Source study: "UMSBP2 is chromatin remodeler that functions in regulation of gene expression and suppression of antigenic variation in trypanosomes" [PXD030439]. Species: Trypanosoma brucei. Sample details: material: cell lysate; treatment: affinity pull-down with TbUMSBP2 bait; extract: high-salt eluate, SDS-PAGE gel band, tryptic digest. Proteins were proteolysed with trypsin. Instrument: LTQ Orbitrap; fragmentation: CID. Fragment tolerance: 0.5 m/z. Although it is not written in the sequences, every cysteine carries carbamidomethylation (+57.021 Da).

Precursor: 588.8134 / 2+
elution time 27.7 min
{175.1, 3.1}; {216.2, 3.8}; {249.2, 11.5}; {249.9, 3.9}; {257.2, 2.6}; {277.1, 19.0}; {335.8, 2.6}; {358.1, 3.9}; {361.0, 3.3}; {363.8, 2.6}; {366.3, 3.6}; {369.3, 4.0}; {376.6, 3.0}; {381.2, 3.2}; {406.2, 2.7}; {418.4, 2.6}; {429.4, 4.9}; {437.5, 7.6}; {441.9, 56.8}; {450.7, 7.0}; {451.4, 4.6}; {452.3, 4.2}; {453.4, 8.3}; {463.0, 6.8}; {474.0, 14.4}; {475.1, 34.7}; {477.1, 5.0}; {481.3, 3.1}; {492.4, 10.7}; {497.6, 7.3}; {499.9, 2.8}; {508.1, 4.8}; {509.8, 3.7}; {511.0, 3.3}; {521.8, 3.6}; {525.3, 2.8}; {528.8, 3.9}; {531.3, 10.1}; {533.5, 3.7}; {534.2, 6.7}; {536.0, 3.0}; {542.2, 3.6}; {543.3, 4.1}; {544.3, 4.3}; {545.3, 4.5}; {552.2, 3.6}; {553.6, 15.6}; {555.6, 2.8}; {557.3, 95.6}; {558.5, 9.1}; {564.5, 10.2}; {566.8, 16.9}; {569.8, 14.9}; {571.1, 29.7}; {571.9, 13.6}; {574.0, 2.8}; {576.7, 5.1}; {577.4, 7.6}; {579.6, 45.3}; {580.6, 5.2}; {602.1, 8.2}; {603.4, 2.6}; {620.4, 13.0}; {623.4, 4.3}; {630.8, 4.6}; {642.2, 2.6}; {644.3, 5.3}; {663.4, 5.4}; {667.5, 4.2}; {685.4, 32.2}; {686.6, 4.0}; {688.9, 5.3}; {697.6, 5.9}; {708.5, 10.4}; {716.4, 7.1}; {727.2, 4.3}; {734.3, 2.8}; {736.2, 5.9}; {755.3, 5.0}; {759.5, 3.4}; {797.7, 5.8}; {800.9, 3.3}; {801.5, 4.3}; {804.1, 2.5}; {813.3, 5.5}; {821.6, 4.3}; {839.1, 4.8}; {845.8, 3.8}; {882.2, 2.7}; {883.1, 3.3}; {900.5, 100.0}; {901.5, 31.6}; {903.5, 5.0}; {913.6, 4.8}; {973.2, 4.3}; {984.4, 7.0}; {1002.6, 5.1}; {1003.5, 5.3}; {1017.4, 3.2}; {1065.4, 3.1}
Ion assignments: y1 = 175.1; a2 = 249.2; y2-NH3 = 257.2; b2 = 277.1; b4 = 492.4; y4 = 557.3; y4 isotope = 558.5; precursor-H2O 2+ = 579.6; b5-H2O = 602.1; b5 = 620.4; y5 = 685.4; y5 isotope = 686.6; y6 = 813.3; y7 = 900.5; y7 isotope = 901.5; b7 = 903.5; b8-H2O = 984.4; b8 = 1002.6
Best candidate: YLSQQPWVR - 0.99
Modifications: none
Calculated mass: 1175.6087 Da
Explained intensity: 43%
Bonds covered: 6 of 8
From protein: RNA editing 3' exouridylylase MP99 (Tb10.70.3850, Q38BP2)
Precursor neutral mass: 1175.612 Da